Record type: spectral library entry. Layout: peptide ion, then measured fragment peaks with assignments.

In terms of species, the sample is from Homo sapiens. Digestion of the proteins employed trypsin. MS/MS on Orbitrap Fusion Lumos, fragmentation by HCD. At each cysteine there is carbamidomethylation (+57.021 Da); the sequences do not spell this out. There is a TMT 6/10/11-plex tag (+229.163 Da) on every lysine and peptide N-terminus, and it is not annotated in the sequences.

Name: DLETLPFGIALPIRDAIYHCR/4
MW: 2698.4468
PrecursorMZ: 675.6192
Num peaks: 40
120.08 216 imm F
136.07 207 imm Y
175.12 130 y1
178.32 274
178.34 235
217.13 247
230.17 259 cleaved tag
302.15 130 internal PFG
376.28 201
458.28 115 b2
473.28 144
490.32 115
533.65 217
557.33 127
586.37 219
587.33 302 b3
604.40 107
624.03 177
644.35 110
650.83 115 y10++
651.34 169 y10++ 13C
652.92 120
670.36 309 b4-H2O
688.37 674 b4
699.45 120
707.38 109 y11++
716.95 128
742.89 189 y12++
743.40 388
783.44 152 b5-H2O
799.95 172
801.46 483 b5
827.95 413 y14++
828.45 999
898.21 107
901.48 299 y15++
901.98 630 y15++ 13C
935.53 125
950.01 322 y16++
950.51 827
Certainty: 99%

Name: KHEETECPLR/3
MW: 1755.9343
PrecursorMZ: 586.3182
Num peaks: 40
110.07 156 imm H
147.11 81
156.12 83
175.12 453 y1
178.31 101
178.33 355
230.17 417 cleaved tag
280.22 114
294.21 108 b1++
348.75 141
362.74 117 b2++
368.23 134 y3-NH3
376.27 105
413.27 122
427.26 228 b3++
427.90 94
487.27 220
491.78 169 b4++
545.28 175 y4
554.28 81
571.98 82
580.31 191 precursor-H2O+++
592.83 146
606.83 437 b6++
641.34 328
672.85 276
686.84 398 b7++
764.38 86
775.37 199 y6
785.39 123
791.90 122 b9++
800.40 366
800.90 640
801.40 999
813.89 330
904.41 162 y7
1033.45 161 y8
1170.49 153
1171.52 90
1444.68 95
Certainty: 99%

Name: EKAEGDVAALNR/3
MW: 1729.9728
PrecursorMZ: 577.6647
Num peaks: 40
175.12 258 y1
178.32 86
187.14 253
230.17 401 cleaved tag
272.14 90 y2-NH3
359.21 85 b1
376.28 102
444.78 73
458.78 108 b4++
466.32 109
466.82 147
544.32 120 y5
544.80 784 b6++
545.82 999
571.66 89 precursor-H2O+++
571.99 140 precursor-NH3+++
592.89 103
593.39 228
594.34 280 b7++
629.86 530 b8++
643.39 333 y6
665.37 436 b9++
686.89 93 y11++
751.41 125
758.43 76
778.93 115
787.43 389
787.93 641
788.43 765
815.44 127 y8
932.64 85
933.49 99
934.49 125
935.51 115
944.48 61 y9
998.52 89
1015.51 88 y10
1416.72 67
1418.72 68
1420.75 84
Certainty: 99%

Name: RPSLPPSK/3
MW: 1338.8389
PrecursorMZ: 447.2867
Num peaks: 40
110.07 242
173.15 51
175.12 80
175.16 55
183.15 132
188.16 51
213.64 56
230.17 999 cleaved tag
248.18 94
271.68 49
280.68 71 y3++
285.68 76 b3++
290.19 112
293.19 59
317.20 86
328.23 228
328.29 73
329.21 96 y4++
376.28 636 y1
386.26 79
390.75 75 b5++
426.27 73
429.30 61
454.26 304
463.31 116 y2
473.33 71
479.81 53
523.83 57
525.34 58
553.33 186 b3-NH3
559.35 49
560.36 279 y3
576.36 205
591.87 83
592.37 109
592.87 114
655.45 92
657.41 110 y4
666.41 64 b4-NH3
689.44 63
Certainty: 99%